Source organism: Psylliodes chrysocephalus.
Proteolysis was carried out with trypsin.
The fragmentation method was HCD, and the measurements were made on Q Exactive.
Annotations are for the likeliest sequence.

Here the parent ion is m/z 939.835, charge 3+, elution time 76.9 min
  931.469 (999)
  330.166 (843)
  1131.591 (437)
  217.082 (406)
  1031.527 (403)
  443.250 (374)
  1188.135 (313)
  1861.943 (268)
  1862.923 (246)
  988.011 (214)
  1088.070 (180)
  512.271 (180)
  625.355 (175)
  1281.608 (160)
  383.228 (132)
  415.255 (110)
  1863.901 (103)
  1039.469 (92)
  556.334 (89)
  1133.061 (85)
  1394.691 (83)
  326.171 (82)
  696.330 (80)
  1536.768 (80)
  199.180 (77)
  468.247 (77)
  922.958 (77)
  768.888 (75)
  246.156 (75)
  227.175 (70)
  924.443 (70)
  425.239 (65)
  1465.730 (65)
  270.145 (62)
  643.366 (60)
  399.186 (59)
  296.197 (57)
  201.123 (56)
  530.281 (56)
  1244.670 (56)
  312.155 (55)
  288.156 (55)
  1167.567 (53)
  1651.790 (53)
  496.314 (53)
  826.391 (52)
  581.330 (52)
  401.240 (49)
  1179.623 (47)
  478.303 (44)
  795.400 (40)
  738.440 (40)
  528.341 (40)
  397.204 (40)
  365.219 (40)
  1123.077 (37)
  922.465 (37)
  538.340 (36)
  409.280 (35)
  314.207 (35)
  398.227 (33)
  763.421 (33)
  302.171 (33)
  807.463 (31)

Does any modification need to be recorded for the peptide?
Negative.

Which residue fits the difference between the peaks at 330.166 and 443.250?
A gap of 113.084 fits leucine or isoleucine (L/I), residue mass 113.084.

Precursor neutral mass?
Multiplying (m/z − 1.00728) by 3 gives a neutral mass of 2816.483 Da.

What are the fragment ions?
internal LI-CO: 199.180
internal LS: 201.123
b2: 217.082
internal LI: 227.175
y2: 246.156
internal SLS-H2O: 270.145
internal SLS: 288.156
internal ILS-H2O: 296.197
a3: 302.171
b3-H2O: 312.155
internal ILS: 314.207
internal PID: 326.171
b3: 330.166
internal LSLS: 401.240
a4: 415.255
b4-H2O: 425.239
b4: 443.250
internal PIDAA: 468.247
a5: 528.341
b5: 556.334
internal PIDAAI: 581.330
b6-H2O: 625.355
b6: 643.366
y6: 696.330
b7-H2O: 738.440
y14^2: 768.888
y7: 795.400
y17-H2O^2: 922.465
y17-NH3^2: 922.958
y8: 924.443
y17^2: 931.469
y18^2: 988.011
y19^2: 1031.527
y9: 1039.469
y20^2: 1088.070
y21-NH3^2: 1123.077
y21^2: 1131.591
y10: 1167.567
y22-NH3^2: 1179.623
y22^2: 1188.135
y23^2: 1244.670
y11: 1281.608
y12: 1394.691
y13: 1465.730
y14: 1536.768
y15: 1651.790
y17: 1861.943

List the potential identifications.
SELILSLSIPIDAAINKDEVSAYEAR
How sure: 0.99

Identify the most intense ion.
m/z 931.469 corresponds to y17^2, i.e. the last 17 residues (PIDAAINKDEVSAYEAR), charge 2+.

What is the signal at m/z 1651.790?
The annotation at m/z 1651.790 is y15, which stands for the last 15 residues (DAAINKDEVSAYEAR), charge 1+.